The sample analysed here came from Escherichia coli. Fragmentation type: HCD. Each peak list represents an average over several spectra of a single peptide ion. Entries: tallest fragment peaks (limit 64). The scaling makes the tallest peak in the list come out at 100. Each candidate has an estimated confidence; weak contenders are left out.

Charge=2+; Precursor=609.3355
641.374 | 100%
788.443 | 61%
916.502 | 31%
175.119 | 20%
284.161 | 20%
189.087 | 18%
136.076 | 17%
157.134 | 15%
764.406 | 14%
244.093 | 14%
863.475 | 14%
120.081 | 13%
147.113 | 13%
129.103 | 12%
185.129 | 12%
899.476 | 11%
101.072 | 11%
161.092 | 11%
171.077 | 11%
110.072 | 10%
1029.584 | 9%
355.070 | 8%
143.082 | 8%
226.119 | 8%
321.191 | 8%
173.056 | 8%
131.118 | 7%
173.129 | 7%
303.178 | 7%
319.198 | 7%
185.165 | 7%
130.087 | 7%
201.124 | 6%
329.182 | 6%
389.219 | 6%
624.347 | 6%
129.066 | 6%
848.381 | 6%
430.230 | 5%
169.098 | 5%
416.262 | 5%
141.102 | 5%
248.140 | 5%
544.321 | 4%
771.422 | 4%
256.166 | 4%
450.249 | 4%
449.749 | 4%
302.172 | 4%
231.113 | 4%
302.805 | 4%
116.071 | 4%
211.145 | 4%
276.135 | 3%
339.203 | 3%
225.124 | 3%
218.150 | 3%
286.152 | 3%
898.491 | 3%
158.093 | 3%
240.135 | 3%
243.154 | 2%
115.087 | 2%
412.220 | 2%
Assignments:
101.072	Imm-Q
120.081	Imm-F
158.093	y1-NH3
161.092	a2
171.077	b2-H2O
173.129	internal-SL-CO
175.119	y1
189.087	b2
201.124	internal-SL
226.119	internal-PQ
248.140	internal-QF-CO
276.135	internal-QF
284.161	b3-H2O
286.152	y2-NH3
302.172	b3
303.178	y2
321.191	y5^2+
329.182	internal-SLQ
339.203	internal-PQI
389.219	internal-LQF
412.220	b4-H2O
416.262	y3
430.230	b4
544.321	y4
624.347	y5-NH3
641.374	y5
771.422	y6-NH3
788.443	y6
899.476	y7-NH3
916.502	y7
1029.584	y8
Plausible peptides:
#1 TSLQFPQIQR: almost certain, 99%
PTMs: none
Theoretical neutral mass: 1216.6564 Da
Backbone bonds with an ion: 8 of 9
Protein match: Fumarate reductase flavoprotein subunit (frdA, P00363)
Protein's organism: Escherichia coli
Order taken from the database: T1-S2